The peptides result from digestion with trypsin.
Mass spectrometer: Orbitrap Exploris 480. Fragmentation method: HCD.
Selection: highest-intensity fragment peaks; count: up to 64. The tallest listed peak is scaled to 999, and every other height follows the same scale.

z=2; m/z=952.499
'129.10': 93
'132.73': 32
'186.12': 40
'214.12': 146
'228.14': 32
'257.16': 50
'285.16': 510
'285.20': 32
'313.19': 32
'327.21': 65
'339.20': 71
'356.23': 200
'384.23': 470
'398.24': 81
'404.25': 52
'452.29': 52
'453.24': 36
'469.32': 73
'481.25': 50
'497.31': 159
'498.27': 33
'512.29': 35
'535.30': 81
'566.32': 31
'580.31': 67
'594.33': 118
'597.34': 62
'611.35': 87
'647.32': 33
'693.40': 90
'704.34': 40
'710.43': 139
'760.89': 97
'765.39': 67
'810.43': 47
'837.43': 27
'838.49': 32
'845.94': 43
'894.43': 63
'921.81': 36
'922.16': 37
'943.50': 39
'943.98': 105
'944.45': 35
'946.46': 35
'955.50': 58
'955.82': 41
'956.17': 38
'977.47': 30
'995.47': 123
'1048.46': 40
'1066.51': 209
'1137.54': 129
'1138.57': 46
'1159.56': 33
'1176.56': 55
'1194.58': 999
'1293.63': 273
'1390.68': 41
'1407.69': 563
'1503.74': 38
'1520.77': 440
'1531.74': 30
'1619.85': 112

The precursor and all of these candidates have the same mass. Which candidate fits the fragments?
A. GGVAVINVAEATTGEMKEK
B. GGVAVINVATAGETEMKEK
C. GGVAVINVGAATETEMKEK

Choose C, GGVAVINVGAATETEMKEK. b and y ions that find a matching peak: 18 for A, 20 for B and 24 for C.

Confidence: 99%
Marked peaks:
* 404.25 = y3
* 535.30 = y4
* 765.39 = y6
* 894.43 = y7
* 995.47 = y8
* 1066.51 = y9
* 1137.54 = y10
* 1194.58 = y11
* 1293.63 = y12
* 647.32 = y12(2+)
* 1407.69 = y13
* 704.34 = y13(2+)
* 1520.77 = y14
* 760.89 = y14(2+)
* 1619.85 = y15
* 810.43 = y15(2+)
* 845.94 = y16(2+)
* 214.12 = b3
* 285.16 = b4
* 384.23 = b5
* 497.31 = b6
* 611.35 = b7
* 710.43 = b8
* 838.49 = b10
* 129.10 = y1-H2O
* 977.47 = y8-H2O
* 1176.56 = y11-H2O
* 1390.68 = y13-NH3
* 1503.74 = y14-NH3
* 837.43 = y16-NH3(2+)
* 594.33 = b7-NH3
* 693.40 = b8-NH3
* 186.12 = a3
* 257.16 = a4
* 356.23 = a5
* 469.32 = a6
* 943.50 = precursor-H2O(2+)
* 943.98 = precursor-NH3(2+)
* 228.14 = internal IN
* 327.21 = internal VIN
* 398.24 = internal AVIN